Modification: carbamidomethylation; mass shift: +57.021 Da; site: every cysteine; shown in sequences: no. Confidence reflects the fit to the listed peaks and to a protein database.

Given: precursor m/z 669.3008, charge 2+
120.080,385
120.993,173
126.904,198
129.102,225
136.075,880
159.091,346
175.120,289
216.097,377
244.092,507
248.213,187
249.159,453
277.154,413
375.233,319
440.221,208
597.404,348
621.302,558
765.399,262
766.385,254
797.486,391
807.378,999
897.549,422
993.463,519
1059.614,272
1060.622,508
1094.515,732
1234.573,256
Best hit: NETWWMDVTR
Confidence: very strong
PTMs: none; Molecular formula: C59H84N16O18S; Calculated mass: 1336.5870 Da; Precursor error: +0.0 ppm; Backbone bonds with an ion: 6 of 9; From protein: Splicing factor Cactin (cacn-1, G5EG14); Position in protein: 260-269; Organism: Caenorhabditis elegans; Stretches of unproven order: N1-E2, M6-D7, V8-T9
Annotation: 159.09 [immonium W] | 175.12 [y1] | 216.10 [a2] | 244.09 [b2] | 375.23 [y3] | 621.30 [y5] | 807.38 [y6] | 993.46 [y7] | 1094.52 [y8]

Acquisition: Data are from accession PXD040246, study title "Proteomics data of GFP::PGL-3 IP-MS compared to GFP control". Species sampled: Caenorhabditis elegans. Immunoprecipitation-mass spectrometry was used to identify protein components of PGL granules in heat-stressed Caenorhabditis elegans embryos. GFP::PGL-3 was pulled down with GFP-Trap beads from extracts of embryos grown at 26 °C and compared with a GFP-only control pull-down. Embryo extracts incubated with GFP-Trap beads, washed, boiled in SDS buffer, SDS-PAGE and in-gel digestion; nanoLC (C18, 73-min gradient) on Orbitrap Exploris 480 with FAIMS Pro (CV -45/-65), DDA, label-free quantification. Conditions of this sample: material: embryos; treatment: heat stress (26 °C); extract: GFP-Trap immunoprecipitation. The digesting enzyme was trypsin. Setup: Orbitrap Exploris 480, HCD.